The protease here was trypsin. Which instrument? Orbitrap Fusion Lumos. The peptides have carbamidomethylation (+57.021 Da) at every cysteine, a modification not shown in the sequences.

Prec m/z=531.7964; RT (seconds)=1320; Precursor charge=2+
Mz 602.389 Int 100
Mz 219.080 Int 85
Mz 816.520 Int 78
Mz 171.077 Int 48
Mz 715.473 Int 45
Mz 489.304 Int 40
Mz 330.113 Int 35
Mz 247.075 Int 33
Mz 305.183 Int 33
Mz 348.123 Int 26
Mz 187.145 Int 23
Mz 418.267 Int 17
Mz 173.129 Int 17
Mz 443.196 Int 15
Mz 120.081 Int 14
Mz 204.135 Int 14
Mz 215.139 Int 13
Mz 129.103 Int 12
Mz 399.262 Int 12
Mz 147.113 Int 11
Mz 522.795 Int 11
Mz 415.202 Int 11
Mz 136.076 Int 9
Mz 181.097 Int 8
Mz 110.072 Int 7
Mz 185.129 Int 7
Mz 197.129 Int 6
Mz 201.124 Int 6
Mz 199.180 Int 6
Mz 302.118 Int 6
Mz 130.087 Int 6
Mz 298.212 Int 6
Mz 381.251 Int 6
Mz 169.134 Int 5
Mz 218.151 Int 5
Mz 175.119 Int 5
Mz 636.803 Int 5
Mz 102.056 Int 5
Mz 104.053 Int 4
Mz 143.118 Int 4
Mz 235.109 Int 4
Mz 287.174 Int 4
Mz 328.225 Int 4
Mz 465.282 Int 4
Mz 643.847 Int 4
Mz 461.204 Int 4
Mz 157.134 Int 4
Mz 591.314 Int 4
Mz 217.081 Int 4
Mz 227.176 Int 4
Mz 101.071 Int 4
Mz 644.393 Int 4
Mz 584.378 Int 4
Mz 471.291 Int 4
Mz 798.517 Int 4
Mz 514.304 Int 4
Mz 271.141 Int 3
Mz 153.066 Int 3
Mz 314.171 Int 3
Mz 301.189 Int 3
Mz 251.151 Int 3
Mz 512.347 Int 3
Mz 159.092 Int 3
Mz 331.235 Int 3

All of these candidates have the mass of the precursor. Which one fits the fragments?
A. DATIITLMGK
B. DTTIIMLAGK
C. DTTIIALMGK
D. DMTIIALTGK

D, which is DMTIIALTGK. Counting the matched b and y ions gives 2 for A, 3 for B, 3 for C and 11 for D.

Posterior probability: 0.99
Interpreted peaks:
ion	m/z
immonium M	104.05
y1-H2O+	129.10
y1-NH3+	130.09
y1+	147.11
internal-IA-CO	157.13
internal-IA	185.13
internal-TI-CO	187.15
internal-TI-H2O	197.13
internal-II-CO	199.18
y2+	204.14
internal-TI	215.14
a2+	219.08
internal-II	227.18
b2+	247.08
y3-H2O+	287.17
internal-IIA	298.21
y3+	305.18
internal-TII	328.23
b3-H2O+	330.11
b3+	348.12
internal-TIIA	399.26
y4+	418.27
b4-H2O+	443.20
b4+	461.20
y9-H2O++	465.28
y5-H2O+	471.29
y5+	489.30
p-H2O++	522.80
y6-H2O+	584.38
y6+	602.39
y7+	715.47
y8-H2O+	798.52
y8+	816.52